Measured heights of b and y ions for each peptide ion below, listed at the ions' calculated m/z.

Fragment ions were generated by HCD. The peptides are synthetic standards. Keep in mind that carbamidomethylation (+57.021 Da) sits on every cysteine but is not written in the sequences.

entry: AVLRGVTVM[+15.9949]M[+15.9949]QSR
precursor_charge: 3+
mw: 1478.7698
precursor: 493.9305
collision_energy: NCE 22
mass: [943.539, 884.396, 796.504, 783.349, 704.874, 697.436, 684.280, 655.339, 609.820, 598.797, 596.388, 545.791, 537.245, 520.747, 497.319, 472.273, 442.702, 440.298, 398.756, 392.178, 390.210, 349.221, 342.644, 298.698, 284.197, 269.126, 262.151, 220.653, 175.119, 171.113]
rel: [3, 6, 32, 8, 7, 45, 69, 100, 2, 7, 18, 3, 43, 2, 1, 19, 14, 4, 7, 22, 12, 8, 46, 3, 1, 4, 10, 1, 4, 18]
ion: ["b9", "y7", "b8", "y6", "y12^2", "b7", "y5", "y11^2", "b11^2", "y10^2", "b6", "b10^2", "y4", "y9^2", "b5", "b9^2", "y7^2", "b4", "b8^2", "y6^2", "y3", "b7^2", "y5^2", "b6^2", "b3", "y4^2", "y2", "b4^2", "y1", "b2"]

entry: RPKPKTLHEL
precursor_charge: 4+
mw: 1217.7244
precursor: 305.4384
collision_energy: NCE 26
mass: [821.536, 740.430, 612.335, 607.404, 511.287, 483.293, 479.801, 419.245, 411.271, 398.203, 382.256, 370.719, 363.217, 354.729, 320.203, 304.206, 279.832, 254.161, 240.158, 132.102, 127.584]
rel: [2, 10, 16, 3, 8, 2, 80, 36, 5, 20, 29, 4, 29, 2, 45, 22, 3, 100, 6, 17, 1]
ion: ["b7", "y6", "y5", "b5", "y4", "y8^2", "b8^2", "y7^2", "b7^2", "y3", "b3", "y6^2", "b9^3", "b6^2", "b8^3", "b5^2", "y7^3", "b2", "b4^2", "y1", "b2^2"]

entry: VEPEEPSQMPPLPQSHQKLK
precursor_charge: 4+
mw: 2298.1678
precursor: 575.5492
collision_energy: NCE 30
mass: [1272.742, 1175.690, 965.553, 922.988, 896.400, 858.467, 702.395, 691.026, 636.875, 588.348, 584.256, 483.280, 424.919, 229.118, 147.113]
rel: [3, 4, 14, 2, 10, 3, 9, 6, 100, 15, 8, 19, 24, 16, 2]
ion: ["y11", "y10", "y8", "y16^2", "b8", "y15^2", "y12^2", "y18^3", "y11^2", "y10^2", "b5", "y8^2", "y11^3", "b2", "y1"]

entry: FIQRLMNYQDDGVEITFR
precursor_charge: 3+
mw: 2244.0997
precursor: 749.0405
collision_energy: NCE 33
mass: [1481.684, 1456.670, 1342.627, 1309.636, 1194.609, 1179.564, 1066.550, 1051.505, 992.981, 936.479, 928.952, 903.487, 821.452, 789.444, 764.430, 741.346, 665.362, 658.404, 590.286, 545.319, 536.319, 533.779, 452.247, 423.235, 389.218, 322.187, 273.163, 261.160, 175.119]
rel: [5, 1, 4, 4, 8, 16, 24, 78, 22, 50, 4, 74, 76, 35, 15, 1, 100, 18, 1, 21, 45, 8, 4, 34, 5, 11, 1, 14, 23]
ion: ["b12", "y12", "y11", "b10", "b9", "y10", "b8", "y9", "y16^2", "y8", "y15^2", "b7", "y7", "b6", "y6", "b12^2", "y5", "b5", "y10^2", "b4", "y4", "b8^2", "b7^2", "y3", "b3", "y2", "b4^2", "b2", "y1"]

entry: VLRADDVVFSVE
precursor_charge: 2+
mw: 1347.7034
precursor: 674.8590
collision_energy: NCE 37
mass: [1201.658, 1136.558, 1102.589, 1015.557, 868.489, 769.420, 670.352, 625.325, 555.325, 551.798, 481.229, 440.298, 434.748, 385.214, 369.261, 335.680, 334.161, 247.129, 213.160, 148.060]
rel: [1, 1, 13, 14, 74, 100, 88, 1, 15, 1, 2, 2, 2, 5, 6, 5, 5, 36, 2, 42]
ion: ["b11", "y10", "b10", "b9", "b8", "b7", "b6", "y11^2", "b5", "b10^2", "y4", "b4", "b8^2", "b7^2", "b3", "b6^2", "y3", "y2", "b2", "y1"]

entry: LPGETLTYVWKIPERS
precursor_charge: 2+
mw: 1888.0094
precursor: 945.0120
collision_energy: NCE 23
mass: [1401.778, 1288.694, 1278.684, 1177.636, 1014.573, 974.519, 892.491, 888.470, 839.944, 746.912, 729.425, 712.388, 601.330, 589.322, 498.256, 488.246, 397.208]
rel: [41, 24, 29, 19, 16, 24, 36, 96, 39, 12, 17, 12, 34, 41, 12, 100, 11]
ion: ["b12", "b11", "y10", "y9", "y8", "b9", "b15^2", "y15^2", "y14^2", "y12^2", "y6", "b7", "y5", "y9^2", "b5", "y4", "b4"]

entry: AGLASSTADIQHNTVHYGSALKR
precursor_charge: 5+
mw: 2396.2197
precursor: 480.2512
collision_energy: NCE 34
mass: [931.511, 905.471, 869.953, 812.439, 794.452, 755.897, 691.868, 666.677, 637.666, 631.389, 623.339, 603.983, 580.304, 574.367, 541.962, 466.259, 461.581, 416.298, 397.730, 313.187, 311.175, 303.214, 242.150, 175.119, 129.066]
rel: [33, 26, 28, 23, 76, 32, 59, 37, 33, 90, 37, 55, 33, 16, 26, 78, 17, 11, 18, 13, 17, 8, 82, 100, 48]
ion: ["y8", "y16^2", "y15^2", "y14^2", "y7", "y13^2", "y12^2", "y18^3", "y17^3", "y6", "y11^2", "y16^3", "y15^3", "y5", "y14^3", "y8^2", "y12^3", "y3", "y7^2", "b4", "y8^3", "y2", "b3", "y1", "b2"]

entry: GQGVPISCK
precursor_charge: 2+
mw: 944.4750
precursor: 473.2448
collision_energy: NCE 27
mass: [760.402, 703.381, 604.312, 552.314, 507.260, 444.734, 439.230, 394.175, 352.194, 342.177, 307.143, 302.660, 243.109, 186.087, 147.113]
rel: [31, 3, 100, 1, 2, 1, 1, 11, 1, 12, 5, 6, 23, 25, 2]
ion: ["y7", "y6", "y5", "b6", "y4", "y8^2", "b5", "y3", "y6^2", "b4", "y2", "y5^2", "b3", "b2", "y1"]

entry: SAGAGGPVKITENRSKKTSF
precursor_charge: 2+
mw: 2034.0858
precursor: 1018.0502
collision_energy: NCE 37
mass: [1438.801, 1310.706, 1197.622, 1096.575, 967.532, 939.016, 874.986, 841.471, 817.965, 725.394, 719.904, 482.261, 216.098, 159.076]
rel: [54, 86, 100, 21, 41, 36, 23, 33, 23, 20, 16, 20, 42, 16]
ion: ["y12", "y11", "y10", "y9", "y8", "y18^2", "y16^2", "b17^2", "y14^2", "b9", "y12^2", "y4", "b3", "b2"]

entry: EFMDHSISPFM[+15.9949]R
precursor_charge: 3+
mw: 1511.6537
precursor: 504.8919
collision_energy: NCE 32
mass: [1105.510, 860.361, 853.424, 766.392, 747.277, 692.313, 653.308, 618.779, 566.276, 553.258, 495.745, 469.223, 427.215, 327.157, 322.154, 283.641, 277.118, 235.115, 175.119]
rel: [1, 1, 14, 9, 4, 4, 43, 17, 100, 8, 12, 32, 1, 16, 11, 71, 4, 2, 13]
ion: ["y9", "b7", "y7", "y6", "b6", "y11^2", "y5", "y10^2", "y4", "y9^2", "y8^2", "y3", "y7^2", "y5^2", "y2", "y4^2", "b2", "y3^2", "y1"]

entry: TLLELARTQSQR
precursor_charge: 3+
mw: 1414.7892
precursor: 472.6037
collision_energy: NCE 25
mass: [657.878, 619.316, 601.336, 570.350, 544.794, 518.268, 480.273, 457.266, 423.731, 390.210, 388.212, 328.223, 303.178, 215.139, 175.119]
rel: [4, 1, 100, 1, 25, 1, 10, 1, 3, 1, 1, 1, 1, 12, 1]
ion: ["y11^2", "y5", "y10^2", "b5", "y9^2", "y4", "y8^2", "b4", "y7^2", "y3", "y6^2", "b3", "y2", "b2", "y1"]